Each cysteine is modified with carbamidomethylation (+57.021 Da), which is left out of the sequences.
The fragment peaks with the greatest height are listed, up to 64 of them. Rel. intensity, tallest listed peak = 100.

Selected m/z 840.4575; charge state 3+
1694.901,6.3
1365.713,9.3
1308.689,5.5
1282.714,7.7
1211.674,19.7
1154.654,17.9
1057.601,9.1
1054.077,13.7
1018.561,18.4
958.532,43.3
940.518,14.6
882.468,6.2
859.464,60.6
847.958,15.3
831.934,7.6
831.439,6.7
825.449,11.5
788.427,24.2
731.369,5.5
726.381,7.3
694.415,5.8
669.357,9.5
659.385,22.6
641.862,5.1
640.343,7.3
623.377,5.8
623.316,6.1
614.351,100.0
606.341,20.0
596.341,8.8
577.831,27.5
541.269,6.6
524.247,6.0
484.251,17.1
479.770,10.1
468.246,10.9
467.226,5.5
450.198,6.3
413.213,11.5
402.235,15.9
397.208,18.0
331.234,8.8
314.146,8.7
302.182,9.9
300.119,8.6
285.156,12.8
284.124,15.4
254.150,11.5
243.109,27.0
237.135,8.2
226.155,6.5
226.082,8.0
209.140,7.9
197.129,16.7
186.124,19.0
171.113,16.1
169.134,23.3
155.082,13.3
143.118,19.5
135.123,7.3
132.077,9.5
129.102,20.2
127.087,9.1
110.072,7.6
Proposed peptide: AVNQAGVGKPSDLAGPVVAETRPGTK
How sure: almost certain
Modified residues: none | Chemical formula: C108H183N33O36 | Calculated monoisotopic mass: 2518.3503 Da | Protein match: Myomesin-1 (Myom1, Q62234) | Protein positions: 1099-1124 | Measured neutral mass: 2518.351 Da | Order taken from the database: A1-V2, G8-K9, P10-L13, T21-R22, P23-K26
Marked peaks:
1694.901,6.3 "y17+"
1365.713,9.3 "b15+"
1308.689,5.5 "b14+"
1282.714,7.7 "y13+"
1211.674,19.7 "y12+"
1154.654,17.9 "y11+"
1057.601,9.1 "y10+"
1054.077,13.7 "y22++"
1018.561,18.4 "y21++"
958.532,43.3 "y9+"
940.518,14.6 "y19++"
882.468,6.2 "?"
859.464,60.6 "y8+"
847.958,15.3 "y17++"
831.934,7.6 "?"
831.439,6.7 "?"
825.449,11.5 "?"
788.427,24.2 "y7+"
731.369,5.5 "?"
726.381,7.3 "?"
694.415,5.8 "?"
669.357,9.5 "?"
659.385,22.6 "y6+"
641.862,5.1 "y13++"
640.343,7.3 "b7+"
623.377,5.8 "?"
623.316,6.1 "b7-NH3+"
614.351,100.0 "?"
606.341,20.0 "y12++"
596.341,8.8 "?"
577.831,27.5 "y11++"
541.269,6.6 "b6+"
524.247,6.0 "b6-NH3+"
484.251,17.1 "b5+"
479.770,10.1 "y9++"
468.246,10.9 "?"
467.226,5.5 "b5-NH3+"
450.198,6.3 "?"
413.213,11.5 "b4+"
402.235,15.9 "y4+"
397.208,18.0 "?"
331.234,8.8 "?"
314.146,8.7 "NQA internal"
302.182,9.9 "?"
300.119,8.6 "PSD internal"
285.156,12.8 "b3+"
284.124,15.4 "?"
254.150,11.5 "GPV internal"
243.109,27.0 "NQ internal"
237.135,8.2 "?"
226.155,6.5 "KP internal"
226.082,8.0 "?"
209.140,7.9 "?"
197.129,16.7 "PV internal"
186.124,19.0 "GK internal"
171.113,16.1 "b2+"
169.134,23.3 "PV-CO internal"
155.082,13.3 "GP internal"
143.118,19.5 "a2+"
135.123,7.3 "?"
132.077,9.5 "?"
129.102,20.2 "y1-H2O+"
127.087,9.1 "GP-CO internal"
110.072,7.6 "?"

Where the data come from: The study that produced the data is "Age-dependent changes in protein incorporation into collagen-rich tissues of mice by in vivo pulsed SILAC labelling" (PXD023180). The material is from Mus musculus. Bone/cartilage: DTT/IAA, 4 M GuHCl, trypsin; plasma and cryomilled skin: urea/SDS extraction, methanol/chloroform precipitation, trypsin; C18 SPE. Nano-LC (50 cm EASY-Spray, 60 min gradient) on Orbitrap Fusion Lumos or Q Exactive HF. Sample details: treatment: pulsed SILAC heavy lysine diet. Digest: trypsin. Fragmentation: HCD.